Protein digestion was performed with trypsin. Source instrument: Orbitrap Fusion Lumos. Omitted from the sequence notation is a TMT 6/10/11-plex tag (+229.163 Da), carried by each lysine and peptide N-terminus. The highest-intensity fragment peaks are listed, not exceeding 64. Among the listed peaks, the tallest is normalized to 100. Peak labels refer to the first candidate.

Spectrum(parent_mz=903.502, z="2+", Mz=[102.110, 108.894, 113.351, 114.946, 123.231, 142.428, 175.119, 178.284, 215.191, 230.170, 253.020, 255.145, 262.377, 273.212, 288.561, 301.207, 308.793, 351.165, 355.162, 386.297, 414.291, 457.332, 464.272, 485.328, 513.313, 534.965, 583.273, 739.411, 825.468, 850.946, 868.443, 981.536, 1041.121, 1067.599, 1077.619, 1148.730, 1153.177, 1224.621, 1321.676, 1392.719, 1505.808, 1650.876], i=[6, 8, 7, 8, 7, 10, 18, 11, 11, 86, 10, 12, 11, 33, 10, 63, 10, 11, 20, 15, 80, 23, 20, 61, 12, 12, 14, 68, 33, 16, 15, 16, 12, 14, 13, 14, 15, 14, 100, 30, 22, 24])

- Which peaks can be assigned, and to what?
  y1+ +R at 175.119, y4+ +QLP at 513.313, y6+ +PE at 739.411, y7+ +E at 868.443, y8+ +L at 981.536, y11+ +GGE at 1224.621, y12+ +P at 1321.676, y13+ +A at 1392.719, y14+ +L at 1505.808, b1+ +A at 301.207, b2+ +L at 414.291, b3+ +A at 485.328, b7+ at 825.468, b9+ +LE at 1067.599, y2-NH3+ at 255.145, a1+ at 273.212, a2+ at 386.297, a3+ at 457.332, int PEQ at 355.162, int PGGELE at 583.273, tag ion at 230.170

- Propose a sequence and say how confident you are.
  ALAPGGELEPEQLPR (prob. 99%)